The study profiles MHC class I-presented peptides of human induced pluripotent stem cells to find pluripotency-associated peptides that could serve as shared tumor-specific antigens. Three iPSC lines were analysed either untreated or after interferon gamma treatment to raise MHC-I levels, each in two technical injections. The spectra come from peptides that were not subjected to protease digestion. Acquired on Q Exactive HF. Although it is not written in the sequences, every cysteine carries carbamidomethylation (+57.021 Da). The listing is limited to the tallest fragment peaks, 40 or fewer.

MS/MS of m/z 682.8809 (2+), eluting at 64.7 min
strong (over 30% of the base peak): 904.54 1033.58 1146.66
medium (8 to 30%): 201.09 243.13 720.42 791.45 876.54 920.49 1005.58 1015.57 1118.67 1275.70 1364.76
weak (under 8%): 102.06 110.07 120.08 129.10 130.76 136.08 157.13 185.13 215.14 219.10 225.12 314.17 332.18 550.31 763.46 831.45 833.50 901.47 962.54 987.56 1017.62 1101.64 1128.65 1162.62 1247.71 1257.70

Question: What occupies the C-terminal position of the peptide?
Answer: Alanine [A].

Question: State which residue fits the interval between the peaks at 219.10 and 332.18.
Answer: gap=113.08; residue=leucine or isoleucine (L/I); residue mass=113.08

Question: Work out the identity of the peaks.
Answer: 219.10 is y2+ +EA, 332.18 is y3+ +L, 550.31 is b6+, 720.42 is b8+ +GL, 791.45 is b9+ +A, 904.54 is b10+ +L, 1033.58 is b11+ +E, 1146.66 is b12+ +L, 1275.70 is b13+ +E, 201.09 is y2-H2O+, 314.17 is y3-H2O+, 1015.57 is b11-H2O+, 1128.65 is b12-H2O+, 1257.70 is b13-H2O+, 763.46 is a9+, 876.54 is a10+, 1005.58 is a11+, 1118.67 is a12+, 1247.71 is a13+, 157.13 is int LA-CO, 185.13 is int LA, 215.14 is int LE-CO, 225.12 is int LE-H2O, 243.13 is int LE, 102.06 is imm(E), 110.07 is imm(H)

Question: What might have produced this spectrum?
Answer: AGGHKVGLALELEA
Confidence in the match: confident, 99%

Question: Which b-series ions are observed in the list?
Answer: b6, b8, b9, b10, b11, b12 and b13.